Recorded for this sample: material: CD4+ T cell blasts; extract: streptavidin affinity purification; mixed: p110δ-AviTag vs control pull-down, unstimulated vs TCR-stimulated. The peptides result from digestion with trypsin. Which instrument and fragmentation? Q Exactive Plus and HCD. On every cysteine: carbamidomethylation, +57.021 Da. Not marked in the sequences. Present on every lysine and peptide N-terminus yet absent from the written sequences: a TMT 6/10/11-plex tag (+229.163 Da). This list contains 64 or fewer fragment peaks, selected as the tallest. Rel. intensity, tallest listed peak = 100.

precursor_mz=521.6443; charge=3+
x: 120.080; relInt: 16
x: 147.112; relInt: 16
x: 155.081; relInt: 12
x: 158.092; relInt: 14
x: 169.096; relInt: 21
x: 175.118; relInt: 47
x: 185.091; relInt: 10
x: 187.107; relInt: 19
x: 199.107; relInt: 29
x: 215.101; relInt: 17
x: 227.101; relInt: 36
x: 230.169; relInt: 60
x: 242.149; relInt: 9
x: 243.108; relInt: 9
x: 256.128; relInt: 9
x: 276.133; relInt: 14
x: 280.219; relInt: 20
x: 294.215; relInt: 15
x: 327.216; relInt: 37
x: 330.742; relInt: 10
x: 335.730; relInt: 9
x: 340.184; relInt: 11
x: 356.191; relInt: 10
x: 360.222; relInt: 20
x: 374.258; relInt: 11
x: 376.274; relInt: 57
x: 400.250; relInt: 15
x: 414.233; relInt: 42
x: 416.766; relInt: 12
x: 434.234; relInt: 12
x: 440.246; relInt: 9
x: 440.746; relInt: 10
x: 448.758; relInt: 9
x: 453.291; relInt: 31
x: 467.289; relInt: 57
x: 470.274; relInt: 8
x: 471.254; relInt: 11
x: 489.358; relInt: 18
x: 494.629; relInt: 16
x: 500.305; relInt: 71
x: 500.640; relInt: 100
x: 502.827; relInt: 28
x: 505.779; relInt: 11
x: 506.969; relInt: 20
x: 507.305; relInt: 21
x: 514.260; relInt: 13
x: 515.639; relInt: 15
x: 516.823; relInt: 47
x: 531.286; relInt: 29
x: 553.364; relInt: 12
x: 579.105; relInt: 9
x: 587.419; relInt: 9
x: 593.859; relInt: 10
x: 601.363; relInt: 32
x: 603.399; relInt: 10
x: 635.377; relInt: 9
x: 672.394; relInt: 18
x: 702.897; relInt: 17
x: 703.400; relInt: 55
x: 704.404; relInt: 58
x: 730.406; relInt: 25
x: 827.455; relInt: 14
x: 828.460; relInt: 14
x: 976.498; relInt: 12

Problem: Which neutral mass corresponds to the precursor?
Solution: Neutral mass = 3 × (m/z − 1.00728) = 1561.911 Da.

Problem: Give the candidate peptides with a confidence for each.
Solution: KTSGTVPGTTR, 99%

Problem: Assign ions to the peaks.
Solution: y1 = 175.118, y4 = 434.234, y5 = 531.286, y10 = 976.498, b1 = 587.419, b1(2+) = 294.215, b4(2+) = 416.766, b5(2+) = 467.289, b6(2+) = 516.823, b8(2+) = 593.859, y1-NH3 = 158.092, y5-NH3 = 514.260, b9-H2O(2+) = 635.377, precursor-H2O(3+) = 515.639, internal PGT = 256.128, tag ion = 230.169

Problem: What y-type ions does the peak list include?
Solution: y1, y4, y5 and y10.